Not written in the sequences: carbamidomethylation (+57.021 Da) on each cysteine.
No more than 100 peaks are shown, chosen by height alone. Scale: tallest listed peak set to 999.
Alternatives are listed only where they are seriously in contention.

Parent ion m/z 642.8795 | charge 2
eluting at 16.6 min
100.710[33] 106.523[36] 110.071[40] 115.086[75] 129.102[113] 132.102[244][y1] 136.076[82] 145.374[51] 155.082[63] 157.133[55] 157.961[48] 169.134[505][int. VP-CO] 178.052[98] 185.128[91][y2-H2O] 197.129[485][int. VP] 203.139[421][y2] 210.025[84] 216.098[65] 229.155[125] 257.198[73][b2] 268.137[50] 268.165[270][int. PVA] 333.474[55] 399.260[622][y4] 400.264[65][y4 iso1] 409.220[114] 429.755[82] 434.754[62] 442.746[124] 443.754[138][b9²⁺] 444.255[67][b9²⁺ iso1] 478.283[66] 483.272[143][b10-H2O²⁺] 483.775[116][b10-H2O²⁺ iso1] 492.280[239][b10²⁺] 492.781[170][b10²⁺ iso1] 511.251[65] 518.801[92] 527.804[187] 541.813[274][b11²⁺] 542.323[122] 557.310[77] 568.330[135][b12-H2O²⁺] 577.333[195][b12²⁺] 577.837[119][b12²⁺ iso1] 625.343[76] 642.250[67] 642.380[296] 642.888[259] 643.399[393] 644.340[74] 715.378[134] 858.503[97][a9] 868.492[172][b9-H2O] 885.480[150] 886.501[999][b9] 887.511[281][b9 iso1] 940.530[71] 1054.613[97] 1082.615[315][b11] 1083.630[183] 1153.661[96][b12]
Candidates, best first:
1. KKTPSTGSVPVAL | 0.99
Share of listed intensity explained: 62% | Bond coverage: 5 of 12 | Measured neutral mass: 1283.744 Da | Termini: one end was not made by the enzyme

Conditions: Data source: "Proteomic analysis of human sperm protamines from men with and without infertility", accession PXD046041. Sample origin: Homo sapiens. Sample details: material: sperm; extract: acid-extracted protamines, gel bands of protamine 1 and 2. Protease: chymotrypsin. Tandem mass spectra were obtained on Orbitrap Fusion Lumos.